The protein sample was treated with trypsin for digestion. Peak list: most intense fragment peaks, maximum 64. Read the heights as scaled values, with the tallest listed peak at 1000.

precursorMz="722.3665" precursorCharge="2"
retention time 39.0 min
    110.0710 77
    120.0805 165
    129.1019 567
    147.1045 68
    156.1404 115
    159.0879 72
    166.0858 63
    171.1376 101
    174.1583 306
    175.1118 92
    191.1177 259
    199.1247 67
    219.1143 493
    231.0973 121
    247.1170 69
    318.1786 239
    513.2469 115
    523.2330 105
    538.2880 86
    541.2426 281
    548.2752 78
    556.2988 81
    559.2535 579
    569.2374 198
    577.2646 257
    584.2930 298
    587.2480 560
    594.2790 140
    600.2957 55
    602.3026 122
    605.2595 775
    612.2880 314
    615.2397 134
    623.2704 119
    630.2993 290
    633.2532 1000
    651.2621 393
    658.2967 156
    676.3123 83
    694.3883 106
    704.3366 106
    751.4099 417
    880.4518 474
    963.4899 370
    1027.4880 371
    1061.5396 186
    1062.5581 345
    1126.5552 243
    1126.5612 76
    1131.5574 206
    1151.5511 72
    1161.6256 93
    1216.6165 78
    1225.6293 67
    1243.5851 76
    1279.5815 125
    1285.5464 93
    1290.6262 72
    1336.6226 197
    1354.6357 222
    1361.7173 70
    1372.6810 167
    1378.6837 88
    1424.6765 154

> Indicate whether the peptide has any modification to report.
Yes, it is modified: oxidation on M5.

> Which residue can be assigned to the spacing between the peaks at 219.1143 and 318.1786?
Peak-to-peak difference 99.0643; matches valine (V), residue mass 99.0684.

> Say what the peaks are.
694.3883: y6
751.4099: y7
880.4518: y8
1027.4880: y9
1126.5552: y10
1225.6293: y11
1372.6810: y12
219.1143: b2
318.1786: b3
963.4899: y9-64
1062.5581: y10-64
1161.6256: y11-64
191.1177: a2
120.0805: Imm-F

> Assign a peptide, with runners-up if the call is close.
AFVVM(ox)EGYSGLVR
Conf.: firm, 99%

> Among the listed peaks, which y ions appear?
y6, y7, y8, y9, y10, y11 and y12.

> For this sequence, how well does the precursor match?
Calculation gives m/z 722.3687, hence an error of -3.0 ppm.